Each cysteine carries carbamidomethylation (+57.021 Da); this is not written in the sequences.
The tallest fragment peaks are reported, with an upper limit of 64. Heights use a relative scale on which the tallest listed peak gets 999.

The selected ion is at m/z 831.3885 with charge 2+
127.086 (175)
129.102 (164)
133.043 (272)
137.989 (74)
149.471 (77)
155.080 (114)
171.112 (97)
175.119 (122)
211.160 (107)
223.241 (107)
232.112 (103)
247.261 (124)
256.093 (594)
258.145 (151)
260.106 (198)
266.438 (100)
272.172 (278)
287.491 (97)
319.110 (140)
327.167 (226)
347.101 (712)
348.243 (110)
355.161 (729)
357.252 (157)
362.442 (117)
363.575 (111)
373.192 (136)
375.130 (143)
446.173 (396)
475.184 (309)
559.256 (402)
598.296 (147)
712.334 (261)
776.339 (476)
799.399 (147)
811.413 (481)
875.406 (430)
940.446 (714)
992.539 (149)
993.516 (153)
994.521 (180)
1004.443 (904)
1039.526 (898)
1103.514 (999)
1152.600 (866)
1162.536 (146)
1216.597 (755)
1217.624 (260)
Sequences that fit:
1) ADCVIVEVNENM[Oxidation]PR: confident
Chemical formula: C67H112N20O25S2; Precursor error: +4.5 ppm; Matched intensity: 55%; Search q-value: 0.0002; Protein's organism: Anaerostipes caccae; Measured neutral mass: 1660.762 Da
Peak identities:
y1	175.119
y2	272.172
y6	776.339
y7	875.406
y8	1004.443
y9	1103.514
y10	1216.597
b3	347.101
b4	446.173
b5	559.256
y5-CH4SO	598.296
y6-CH4SO	712.334
y8-CH4SO	940.446
y10-CH4SO	1152.600
a3	319.110
int. CVI	373.192
imm(C(cam))	133.043

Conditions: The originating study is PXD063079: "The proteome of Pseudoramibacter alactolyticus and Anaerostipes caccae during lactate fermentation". Species in the dataset: Anaerostipes caccae and Pseudoramibacter alactolyticus. The sample: material: cells; time: mid-exponential phase. Proteolysis was carried out with trypsin. Spectra from Q Exactive, fragmentation method HCD.